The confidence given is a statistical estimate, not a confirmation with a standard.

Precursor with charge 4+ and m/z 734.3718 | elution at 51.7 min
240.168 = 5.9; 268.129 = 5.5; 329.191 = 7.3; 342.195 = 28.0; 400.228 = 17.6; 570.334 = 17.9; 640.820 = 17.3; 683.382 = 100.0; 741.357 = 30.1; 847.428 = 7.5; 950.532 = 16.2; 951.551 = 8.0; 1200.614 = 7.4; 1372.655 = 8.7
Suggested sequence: GPTGPIGPP[+15.9949]GPAGQP[+15.9949]GDKGEGGAPGLP[+15.9949]GIAGPR
P(correct): 0.30
Competing matches: something else - 0.70
Observed mass: 2933.458 Da
Peak labels:
  268.129 internal-GPP[+15.9949]
  329.191 y3
  342.195 y7^2
  400.228 y4
  570.334 y6
  683.382 y7
  847.428 b10
  950.532 y10

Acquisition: The analysed material came from Homo sapiens. The sample: material: skin, forearm (sun-exposed); extract: insoluble ECM fraction (CNBr digest). The protein sample was treated with trypsin for digestion. Instrument of acquisition: LTQ Orbitrap Velos.